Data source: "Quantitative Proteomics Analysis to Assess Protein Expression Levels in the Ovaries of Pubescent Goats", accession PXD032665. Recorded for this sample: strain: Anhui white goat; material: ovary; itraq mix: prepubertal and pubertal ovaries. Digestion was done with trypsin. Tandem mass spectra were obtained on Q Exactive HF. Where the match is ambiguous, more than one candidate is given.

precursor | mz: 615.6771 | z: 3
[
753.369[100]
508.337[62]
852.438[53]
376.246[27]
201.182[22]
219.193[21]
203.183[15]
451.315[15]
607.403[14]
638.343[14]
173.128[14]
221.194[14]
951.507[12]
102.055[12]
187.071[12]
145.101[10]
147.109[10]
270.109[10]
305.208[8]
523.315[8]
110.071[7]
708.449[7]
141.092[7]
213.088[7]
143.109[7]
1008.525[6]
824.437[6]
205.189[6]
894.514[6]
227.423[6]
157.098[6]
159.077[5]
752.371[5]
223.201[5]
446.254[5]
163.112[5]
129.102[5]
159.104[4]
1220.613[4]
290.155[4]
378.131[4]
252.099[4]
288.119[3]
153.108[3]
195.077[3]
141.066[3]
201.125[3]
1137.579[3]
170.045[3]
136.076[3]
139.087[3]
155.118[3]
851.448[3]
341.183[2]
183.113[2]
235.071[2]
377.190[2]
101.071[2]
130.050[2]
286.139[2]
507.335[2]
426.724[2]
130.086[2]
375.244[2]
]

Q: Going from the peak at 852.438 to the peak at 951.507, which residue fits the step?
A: The gap equals 99.069 and corresponds to valine (V), which has a residue mass of 99.068.

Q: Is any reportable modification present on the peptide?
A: Yes - an iTRAQ 8-plex tag on the N-terminus and an iTRAQ 8-plex tag on K12.

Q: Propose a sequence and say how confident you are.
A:
#1 [iTRAQ8plex]-AFDDVVGETVGK[iTRAQ8plex] - 0.99

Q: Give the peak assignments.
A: 102.055: imm. E, 129.102: internal-VG-CO, 157.098: internal-VG, 159.077: internal-GE-CO, 187.071: internal-GE, 270.109: internal-GET-H2O, 286.139: internal-VGE, 288.119: internal-GET, 305.208: intact tag, 376.246: b1, 451.315: y1, 508.337: y2, 523.315: b2, 607.403: y3, 638.343: b3, 708.449: y4, 753.369: b4, 824.437: a5, 852.438: b5, 894.514: y6, 951.507: b6, 1008.525: b7, 1220.613: b9-H2O

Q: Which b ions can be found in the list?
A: b1, b2, b3, b4, b5, b6 and b7.

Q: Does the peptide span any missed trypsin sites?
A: No missed sites.